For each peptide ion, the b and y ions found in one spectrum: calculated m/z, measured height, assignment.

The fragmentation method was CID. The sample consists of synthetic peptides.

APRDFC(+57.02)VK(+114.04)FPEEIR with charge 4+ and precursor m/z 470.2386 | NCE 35
169.097(1) "b2"
175.119(3) "y1"
220.616(2) "b4²⁺"
288.203(19) "y2"
294.150(6) "b5²⁺"
322.174(62) "y5²⁺"
325.198(4) "b3"
344.854(4) "y7³⁺"
363.515(3) "b8³⁺"
374.166(53) "b6²⁺"
377.877(12) "y8³⁺"
395.708(25) "y6²⁺"
412.538(35) "b9³⁺"
417.246(43) "y3"
423.700(27) "b7²⁺"
431.220(9) "y9³⁺"
440.225(15) "b4"
444.889(11) "b10³⁺"
480.243(8) "y10³⁺"
487.903(21) "b11³⁺"
516.777(100) "y7²⁺"
518.585(1) "y11³⁺"
530.917(5) "b12³⁺"
544.769(28) "b8²⁺"
546.288(22) "y4"
566.311(65) "y8²⁺"
568.612(3) "b13³⁺"
570.619(14) "y12³⁺"
587.294(12) "b5"
602.970(39) "y13³⁺"
618.303(34) "b9²⁺"
643.341(53) "y5"
646.327(14) "y9²⁺"
719.861(1) "y10²⁺"
731.351(5) "b11²⁺"
747.324(12) "b6"
790.409(9) "y6"
795.872(2) "b12²⁺"
846.393(10) "b7"

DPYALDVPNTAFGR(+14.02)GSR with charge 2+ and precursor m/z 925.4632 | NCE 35
433.236(2) "y8²⁺"
447.187(1) "b4"
560.271(1) "b5"
588.318(24) "y11²⁺"
675.298(2) "b6"
774.367(2) "b7"
819.423(4) "y15²⁺"
867.950(100) "y16²⁺"
1076.560(1) "y10"
1175.628(5) "y11"

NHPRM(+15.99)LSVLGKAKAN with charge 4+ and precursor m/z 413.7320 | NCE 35
252.109(13) "b2"
253.135(2) "b4²⁺"
294.677(2) "y6²⁺"
351.219(2) "y7²⁺"
383.195(3) "b6²⁺"
400.753(9) "y8²⁺"
403.230(5) "y4"
426.711(2) "b7²⁺"
435.255(2) "y12³⁺"
440.912(2) "b12³⁺"
444.269(1) "y9²⁺"
467.606(100) "y13³⁺"
476.245(6) "b8²⁺"
483.610(2) "b13³⁺"
500.811(1) "y10²⁺"
507.289(1) "b14³⁺"
513.293(9) "y14³⁺"
532.787(2) "b9²⁺"
561.298(2) "b10²⁺"
574.329(1) "y11²⁺"
588.346(3) "y6"
701.430(1) "y7"

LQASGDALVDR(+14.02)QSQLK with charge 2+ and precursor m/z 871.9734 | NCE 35
260.197(5) "y2"
313.187(6) "b3"
388.255(3) "y3"
400.219(1) "b4"
457.241(2) "b5"
475.287(11) "y4"
550.825(1) "y9²⁺"
570.804(2) "b11²⁺"
572.267(18) "b6"
586.343(35) "y10²⁺"
603.346(6) "y5"
634.833(3) "b12²⁺"
643.305(9) "b7"
672.367(9) "y12²⁺"
678.349(6) "b13²⁺"
715.884(31) "y13²⁺"
742.379(28) "b14²⁺"
751.402(49) "y14²⁺"
756.389(16) "b8"
773.463(100) "y6"
798.921(18) "b15²⁺"
815.431(10) "y15²⁺"
855.457(12) "b9"
888.490(27) "y7"
970.484(30) "b10"
987.558(33) "y8"
1100.642(22) "y9"
1140.601(12) "b11"
1171.679(93) "y10"
1268.659(16) "b12"
1286.706(8) "y11"
1343.728(14) "y12"
1355.691(19) "b13"
1430.760(12) "y13"
1483.750(25) "b14"
1501.797(24) "y14"
1596.834(9) "b15"

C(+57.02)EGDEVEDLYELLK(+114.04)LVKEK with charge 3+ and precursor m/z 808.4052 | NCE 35
276.155(2) "y2"
290.081(5) "b2"
347.102(2) "b3"
404.250(3) "y3"
462.129(4) "b4"
486.316(1) "y7²⁺"
503.319(2) "y4"
542.858(2) "y8²⁺"
591.172(2) "b5"
607.379(2) "y9²⁺"
616.403(3) "y5"
688.911(3) "y10²⁺"
745.453(6) "y11²⁺"
858.541(5) "y6"
867.488(29) "y13²⁺"
904.406(2) "b14²⁺"
917.022(38) "y14²⁺"
934.309(1) "b8"
971.625(3) "y7"
981.543(12) "y15²⁺"
1010.483(1) "b16²⁺"
1039.057(5) "y16²⁺"
1047.394(1) "b9"
1067.568(100) "y17²⁺"
1084.709(2) "y8"
1132.089(6) "y18²⁺"